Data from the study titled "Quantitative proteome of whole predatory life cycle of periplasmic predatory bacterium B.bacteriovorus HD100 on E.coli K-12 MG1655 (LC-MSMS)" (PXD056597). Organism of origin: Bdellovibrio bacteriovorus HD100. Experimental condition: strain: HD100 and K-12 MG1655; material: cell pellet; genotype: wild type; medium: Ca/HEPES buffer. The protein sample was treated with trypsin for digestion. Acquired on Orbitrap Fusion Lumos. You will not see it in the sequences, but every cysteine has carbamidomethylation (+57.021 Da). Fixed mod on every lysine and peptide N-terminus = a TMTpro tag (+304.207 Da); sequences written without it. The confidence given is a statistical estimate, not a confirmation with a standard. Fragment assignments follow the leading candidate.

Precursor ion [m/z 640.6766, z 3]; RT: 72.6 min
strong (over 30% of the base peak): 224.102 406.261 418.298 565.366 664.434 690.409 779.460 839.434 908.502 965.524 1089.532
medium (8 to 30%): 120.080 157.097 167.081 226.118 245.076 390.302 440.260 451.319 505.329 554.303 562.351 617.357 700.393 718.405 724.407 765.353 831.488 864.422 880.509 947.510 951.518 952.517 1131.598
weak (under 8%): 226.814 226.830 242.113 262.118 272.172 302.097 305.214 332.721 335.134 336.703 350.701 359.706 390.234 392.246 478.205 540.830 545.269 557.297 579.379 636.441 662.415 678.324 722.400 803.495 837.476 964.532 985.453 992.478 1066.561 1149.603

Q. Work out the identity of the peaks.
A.
- 478.205: y4
- 678.324: y6 +SL
- 765.353: y7 +S
- 864.422: y8 +V
- 992.478: y9 +Q
- 1089.532: y10 +P
- 545.269: y10 2+
- 406.261: b1 +T
- 617.357: b3 +PN
- 718.405: b4 +T
- 831.488: b5 +L
- 700.393: b4-H2O
- 690.409: a4
- 803.495: a5
- 305.214: cleaved tag

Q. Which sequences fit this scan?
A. TPNTLPQVSSLMGDR
Probability correct: 0.99

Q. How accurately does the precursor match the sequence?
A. Since the calculated m/z is 640.6775, the error works out to -1.4 ppm.

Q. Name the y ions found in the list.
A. y4, y6, y7, y8, y9 and y10.